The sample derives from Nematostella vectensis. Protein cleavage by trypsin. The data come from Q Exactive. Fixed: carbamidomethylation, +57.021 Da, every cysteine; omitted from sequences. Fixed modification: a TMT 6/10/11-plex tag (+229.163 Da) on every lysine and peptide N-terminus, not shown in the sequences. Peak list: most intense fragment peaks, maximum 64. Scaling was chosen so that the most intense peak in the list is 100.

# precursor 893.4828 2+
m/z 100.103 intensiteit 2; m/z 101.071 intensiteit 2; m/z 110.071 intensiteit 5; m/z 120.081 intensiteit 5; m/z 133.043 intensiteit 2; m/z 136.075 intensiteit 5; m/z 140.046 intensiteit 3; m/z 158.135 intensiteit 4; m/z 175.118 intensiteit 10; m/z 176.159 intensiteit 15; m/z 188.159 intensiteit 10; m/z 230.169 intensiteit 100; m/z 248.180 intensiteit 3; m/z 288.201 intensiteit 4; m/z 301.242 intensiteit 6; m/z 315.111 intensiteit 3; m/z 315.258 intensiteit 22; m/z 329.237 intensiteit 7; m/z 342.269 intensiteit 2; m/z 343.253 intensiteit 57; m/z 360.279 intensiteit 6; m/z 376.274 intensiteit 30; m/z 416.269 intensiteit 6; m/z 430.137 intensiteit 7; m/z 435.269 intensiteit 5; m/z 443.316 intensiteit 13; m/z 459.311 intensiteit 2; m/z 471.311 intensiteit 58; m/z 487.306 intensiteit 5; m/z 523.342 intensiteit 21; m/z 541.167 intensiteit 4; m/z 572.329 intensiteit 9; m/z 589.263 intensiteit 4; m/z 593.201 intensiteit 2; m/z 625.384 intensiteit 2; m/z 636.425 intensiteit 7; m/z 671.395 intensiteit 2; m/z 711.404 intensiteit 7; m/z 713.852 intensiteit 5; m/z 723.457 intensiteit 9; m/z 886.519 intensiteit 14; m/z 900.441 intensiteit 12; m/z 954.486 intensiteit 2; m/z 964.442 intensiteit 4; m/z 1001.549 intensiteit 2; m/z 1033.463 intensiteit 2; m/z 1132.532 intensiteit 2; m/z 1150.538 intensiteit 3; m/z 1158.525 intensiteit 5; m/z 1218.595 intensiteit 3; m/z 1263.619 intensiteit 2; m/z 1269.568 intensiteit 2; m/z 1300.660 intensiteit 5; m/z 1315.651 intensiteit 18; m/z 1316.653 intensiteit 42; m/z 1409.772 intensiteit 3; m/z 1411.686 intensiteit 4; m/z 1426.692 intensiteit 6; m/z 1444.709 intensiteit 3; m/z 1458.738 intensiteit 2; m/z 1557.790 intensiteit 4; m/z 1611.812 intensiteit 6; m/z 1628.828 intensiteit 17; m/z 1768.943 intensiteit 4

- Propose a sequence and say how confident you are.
  #1 LQPGCDYSLFK, firm, 99%

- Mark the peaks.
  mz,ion
230.17,whole tag
471.31,b2
343.25,b1
376.27,y1
315.26,a1
523.34,y2
1315.65,y9
886.52,y5
443.32,a2
900.44,b6
723.46,y4
636.43,y3
430.14,internal PGCD
1426.69,y10-NH3
120.08,imm F
136.08,imm Y
1218.60,y8
1150.54,b8
315.11,internal PGC
1132.53,b8-H2O
1263.62,b9
133.04,imm C(cam)
1001.55,y6
593.20,internal PGCDY
101.07,imm Q
625.38,b4

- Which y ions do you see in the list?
  y1, y2, y3, y4, y5, y6, y8 and y9.

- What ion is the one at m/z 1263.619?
  m/z 1263.619 represents b9, namely the first 9 residues (LQPGCDYSL), charge 1+.